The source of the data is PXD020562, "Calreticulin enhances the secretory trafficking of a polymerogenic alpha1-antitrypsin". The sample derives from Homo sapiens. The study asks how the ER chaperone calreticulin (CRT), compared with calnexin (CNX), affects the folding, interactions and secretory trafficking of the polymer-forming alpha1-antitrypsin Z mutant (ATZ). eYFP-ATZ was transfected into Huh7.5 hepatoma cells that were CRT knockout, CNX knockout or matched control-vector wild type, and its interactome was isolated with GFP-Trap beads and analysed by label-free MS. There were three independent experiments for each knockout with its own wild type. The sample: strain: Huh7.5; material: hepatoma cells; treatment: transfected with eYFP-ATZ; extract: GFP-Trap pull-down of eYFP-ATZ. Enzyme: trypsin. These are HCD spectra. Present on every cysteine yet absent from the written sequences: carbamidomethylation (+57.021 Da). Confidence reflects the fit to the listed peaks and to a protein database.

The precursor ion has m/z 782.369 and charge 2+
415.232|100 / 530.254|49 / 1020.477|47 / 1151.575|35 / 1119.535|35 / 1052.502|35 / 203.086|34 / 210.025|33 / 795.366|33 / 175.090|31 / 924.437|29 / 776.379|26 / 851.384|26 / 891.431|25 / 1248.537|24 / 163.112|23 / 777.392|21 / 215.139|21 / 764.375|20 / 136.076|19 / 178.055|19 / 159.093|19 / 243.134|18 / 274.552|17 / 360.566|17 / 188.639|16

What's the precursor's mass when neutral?
1562.723 Da [(m/z − 1.00728) × 2].

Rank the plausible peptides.
AMIEVEDFVDPNGK (very high)

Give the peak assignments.
a2 at 175.090, b2 at 203.086, IE-CO internal at 215.139, IE internal at 243.134, y4 at 415.232, y5 at 530.254, y7 at 776.379, y8 at 891.431, y9 at 1020.477, y10 at 1119.535